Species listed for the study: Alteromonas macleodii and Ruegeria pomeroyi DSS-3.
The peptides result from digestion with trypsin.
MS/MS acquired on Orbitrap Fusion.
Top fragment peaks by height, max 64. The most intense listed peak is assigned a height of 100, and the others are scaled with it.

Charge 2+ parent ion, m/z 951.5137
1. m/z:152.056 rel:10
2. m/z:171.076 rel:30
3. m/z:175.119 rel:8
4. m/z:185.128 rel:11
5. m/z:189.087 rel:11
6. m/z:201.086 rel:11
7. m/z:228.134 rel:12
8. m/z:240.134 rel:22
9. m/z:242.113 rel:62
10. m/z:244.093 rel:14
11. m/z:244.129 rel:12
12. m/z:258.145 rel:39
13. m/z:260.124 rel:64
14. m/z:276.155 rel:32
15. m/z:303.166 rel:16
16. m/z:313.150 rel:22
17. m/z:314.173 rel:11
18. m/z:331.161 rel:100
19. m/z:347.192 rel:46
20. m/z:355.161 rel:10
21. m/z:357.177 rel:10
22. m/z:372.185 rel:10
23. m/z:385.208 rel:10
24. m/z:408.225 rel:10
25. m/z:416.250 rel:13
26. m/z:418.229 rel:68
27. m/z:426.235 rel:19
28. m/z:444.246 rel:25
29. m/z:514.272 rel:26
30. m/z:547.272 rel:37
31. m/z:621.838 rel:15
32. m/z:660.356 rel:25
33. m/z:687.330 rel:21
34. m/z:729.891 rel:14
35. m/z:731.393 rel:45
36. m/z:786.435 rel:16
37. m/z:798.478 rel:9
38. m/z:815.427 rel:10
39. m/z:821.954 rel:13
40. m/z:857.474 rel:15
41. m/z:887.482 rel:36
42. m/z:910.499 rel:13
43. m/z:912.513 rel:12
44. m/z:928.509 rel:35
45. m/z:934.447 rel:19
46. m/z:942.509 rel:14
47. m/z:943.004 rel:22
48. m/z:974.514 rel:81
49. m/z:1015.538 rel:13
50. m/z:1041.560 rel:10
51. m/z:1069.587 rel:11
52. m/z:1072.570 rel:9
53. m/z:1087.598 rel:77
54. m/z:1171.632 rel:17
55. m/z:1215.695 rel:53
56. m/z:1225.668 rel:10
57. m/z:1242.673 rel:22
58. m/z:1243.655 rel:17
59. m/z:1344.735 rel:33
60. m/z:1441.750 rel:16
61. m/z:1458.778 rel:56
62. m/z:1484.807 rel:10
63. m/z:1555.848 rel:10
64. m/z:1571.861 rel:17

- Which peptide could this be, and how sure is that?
  STAALNEKLSGVALEAAEK
Match probability: 0.99

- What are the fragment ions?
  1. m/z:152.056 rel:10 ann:?
2. m/z:171.076 rel:30 ann:b2-H2O
3. m/z:175.119 rel:8 ann:?
4. m/z:185.128 rel:11 ann:internal AL
5. m/z:189.087 rel:11 ann:b2
6. m/z:201.086 rel:11 ann:internal EA
7. m/z:228.134 rel:12 ann:internal LN
8. m/z:240.134 rel:22 ann:?
9. m/z:242.113 rel:62 ann:b3-H2O
10. m/z:244.093 rel:14 ann:internal NE
11. m/z:244.129 rel:12 ann:internal TAA
12. m/z:258.145 rel:39 ann:y2-H2O
13. m/z:260.124 rel:64 ann:b3
14. m/z:276.155 rel:32 ann:y2
15. m/z:303.166 rel:16 ann:a4
16. m/z:313.150 rel:22 ann:b4-H2O
17. m/z:314.173 rel:11 ann:internal ALE
18. m/z:331.161 rel:100 ann:b4
19. m/z:347.192 rel:46 ann:y3
20. m/z:355.161 rel:10 ann:?
21. m/z:357.177 rel:10 ann:internal LNE
22. m/z:372.185 rel:10 ann:internal NEK
23. m/z:385.208 rel:10 ann:internal ALEA
24. m/z:408.225 rel:10 ann:?
25. m/z:416.250 rel:13 ann:a5
26. m/z:418.229 rel:68 ann:y4
27. m/z:426.235 rel:19 ann:b5-H2O
28. m/z:444.246 rel:25 ann:b5
29. m/z:514.272 rel:26 ann:?
30. m/z:547.272 rel:37 ann:y5
31. m/z:621.838 rel:15 ann:b13++
32. m/z:660.356 rel:25 ann:y6
33. m/z:687.330 rel:21 ann:b7
34. m/z:729.891 rel:14 ann:y14++
35. m/z:731.393 rel:45 ann:y7
36. m/z:786.435 rel:16 ann:y15++
37. m/z:798.478 rel:9 ann:?
38. m/z:815.427 rel:10 ann:b8
39. m/z:821.954 rel:13 ann:y16++
40. m/z:857.474 rel:15 ann:y17++
41. m/z:887.482 rel:36 ann:y9
42. m/z:910.499 rel:13 ann:b9-H2O
43. m/z:912.513 rel:12 ann:?
44. m/z:928.509 rel:35 ann:b9
45. m/z:934.447 rel:19 ann:?
46. m/z:942.509 rel:14 ann:p-H2O++
47. m/z:943.004 rel:22 ann:p-NH3++
48. m/z:974.514 rel:81 ann:y10
49. m/z:1015.538 rel:13 ann:b10
50. m/z:1041.560 rel:10 ann:?
51. m/z:1069.587 rel:11 ann:y11-H2O
52. m/z:1072.570 rel:9 ann:b11
53. m/z:1087.598 rel:77 ann:y11
54. m/z:1171.632 rel:17 ann:b12
55. m/z:1215.695 rel:53 ann:y12
56. m/z:1225.668 rel:10 ann:?
57. m/z:1242.673 rel:22 ann:b13
58. m/z:1243.655 rel:17 ann:?
59. m/z:1344.735 rel:33 ann:y13
60. m/z:1441.750 rel:16 ann:y14-NH3
61. m/z:1458.778 rel:56 ann:y14
62. m/z:1484.807 rel:10 ann:b15
63. m/z:1555.848 rel:10 ann:?
64. m/z:1571.861 rel:17 ann:y15

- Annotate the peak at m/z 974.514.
  m/z 974.514 corresponds to y10, i.e. the last 10 residues (SGVALEAAEK), charge 1+.